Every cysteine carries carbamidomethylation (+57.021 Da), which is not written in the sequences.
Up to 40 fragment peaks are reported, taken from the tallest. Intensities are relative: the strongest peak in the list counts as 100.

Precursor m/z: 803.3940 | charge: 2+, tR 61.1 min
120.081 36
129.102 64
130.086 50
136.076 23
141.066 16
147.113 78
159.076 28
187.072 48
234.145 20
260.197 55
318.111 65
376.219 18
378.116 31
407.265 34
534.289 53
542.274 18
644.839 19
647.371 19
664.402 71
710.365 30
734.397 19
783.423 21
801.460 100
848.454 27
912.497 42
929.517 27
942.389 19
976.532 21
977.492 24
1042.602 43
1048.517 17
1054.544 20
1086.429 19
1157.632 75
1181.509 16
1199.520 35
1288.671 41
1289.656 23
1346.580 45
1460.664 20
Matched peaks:
- y1 +K, 147.113
- y2 +L, 260.197
- y3 +F, 407.265
- y6 +GSL, 664.402
- y7 +H, 801.460
- y8 +Q, 929.517
- y9 +L, 1042.602
- y10 +D, 1157.632
- y11 +M, 1288.671
- y11++, 644.839
- y12++ +M, 710.365
- b2 +GE, 187.072
- b3 +M, 318.111
- b8, 942.389
- b10 +GS, 1086.429
- b11 +L, 1199.520
- b12 +F, 1346.580
- y1-H2O, 129.102
- y1-NH3, 130.086
- y6-NH3, 647.371
- y8-NH3, 912.497
- b11-H2O, 1181.509
- a2, 159.076
- int(MMD), 378.116
- immonium F, 120.081
Top hit: GEMMDLQHGSLFLK
Estimated probability: 99%
Modified residues: none | Precursor mass error: +2.7 ppm | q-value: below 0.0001 | Protein match: L-lactate dehydrogenase A chain (Ldha, P06151) | Organism: Mus musculus | Neutral mass: 1604.773 Da | Residues whose order the peaks leave open: G1-E2, G9-S10

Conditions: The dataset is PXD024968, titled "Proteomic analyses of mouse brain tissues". The sample was taken from Mus musculus. The study examines brain proteome changes in a creatine transporter (Slc6a8) knockout mouse model of creatine transporter deficiency and the effect of intranasal dodecyl creatine ester treatment. Label-free proteomics was done on cortex, hippocampus, cerebellum, brain stem and muscle from wild-type, vehicle-treated knockout and treated knockout mice (8 per group). This run set holds vehicle-treated knockout and wild-type mice. The proteins underwent trypsin digestion. Precursors were fragmented using HCD; instrument: Q Exactive HF.